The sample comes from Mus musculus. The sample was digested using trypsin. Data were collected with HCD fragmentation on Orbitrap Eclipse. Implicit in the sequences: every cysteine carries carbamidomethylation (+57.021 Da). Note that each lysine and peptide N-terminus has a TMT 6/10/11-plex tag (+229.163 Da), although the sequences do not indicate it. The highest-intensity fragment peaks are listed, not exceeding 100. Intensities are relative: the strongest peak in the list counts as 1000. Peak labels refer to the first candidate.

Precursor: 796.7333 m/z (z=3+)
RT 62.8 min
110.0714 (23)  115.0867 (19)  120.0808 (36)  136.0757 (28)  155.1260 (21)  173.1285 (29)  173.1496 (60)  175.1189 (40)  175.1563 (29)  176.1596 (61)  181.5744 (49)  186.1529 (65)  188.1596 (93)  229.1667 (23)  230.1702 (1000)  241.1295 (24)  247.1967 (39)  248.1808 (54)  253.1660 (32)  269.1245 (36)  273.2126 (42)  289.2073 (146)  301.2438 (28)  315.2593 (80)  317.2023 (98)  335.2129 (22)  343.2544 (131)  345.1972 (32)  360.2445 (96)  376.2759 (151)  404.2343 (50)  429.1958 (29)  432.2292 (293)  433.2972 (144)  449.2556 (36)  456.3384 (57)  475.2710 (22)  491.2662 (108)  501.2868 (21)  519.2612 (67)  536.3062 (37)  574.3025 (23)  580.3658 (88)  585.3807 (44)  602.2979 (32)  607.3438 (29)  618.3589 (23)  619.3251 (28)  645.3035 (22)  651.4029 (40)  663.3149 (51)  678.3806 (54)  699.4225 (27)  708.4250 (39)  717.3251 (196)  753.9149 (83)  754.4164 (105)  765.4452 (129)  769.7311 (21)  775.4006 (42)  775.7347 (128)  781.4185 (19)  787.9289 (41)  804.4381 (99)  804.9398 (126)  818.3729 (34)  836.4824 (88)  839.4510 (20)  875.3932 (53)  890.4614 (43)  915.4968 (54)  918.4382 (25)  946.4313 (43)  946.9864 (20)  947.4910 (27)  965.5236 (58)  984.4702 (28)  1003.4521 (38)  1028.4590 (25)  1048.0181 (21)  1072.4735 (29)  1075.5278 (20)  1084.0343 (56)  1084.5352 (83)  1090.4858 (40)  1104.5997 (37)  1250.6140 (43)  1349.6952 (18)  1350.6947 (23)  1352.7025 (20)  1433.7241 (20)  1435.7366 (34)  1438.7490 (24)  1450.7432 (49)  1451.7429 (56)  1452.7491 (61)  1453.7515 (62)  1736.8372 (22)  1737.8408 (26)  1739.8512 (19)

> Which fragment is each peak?
376.2759 -> y1 +K; 433.2972 -> y2 +G; 580.3658 -> y3 +F; 651.4029 -> y4 +A; 708.4250 -> y5 +G; 765.4452 -> y6 +G; 836.4824 -> y7 +A; 965.5236 -> y8 +E; 753.9149 -> y14²⁺; 804.4381 -> y15²⁺ +T; 317.2023 -> b1 +S; 432.2292 -> b2 +D; 519.2612 -> b3 +S; 1104.5997 -> y9-NH3; 602.2979 -> b4-CH4SO; 717.3251 -> b5-CH4SO; 818.3729 -> b6-CH4SO; 875.3932 -> b7-CH4SO; 946.4313 -> b8-CH4SO; 1003.4521 -> b9-CH4SO; 1090.4858 -> b10-CH4SO; 289.2073 -> a1; 404.2343 -> a2; 491.2662 -> a3; 775.4006 -> p-CH4SO³⁺; 120.0808 -> imm(F); 230.1702 -> tag ion; 754.4164 -> y14²⁺+i; 804.9398 -> y15²⁺+i

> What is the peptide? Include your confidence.
SDSM[+15.9949]DTGAGSIREAGGAFGK
Certainty: very strong
Competing matches: none in contention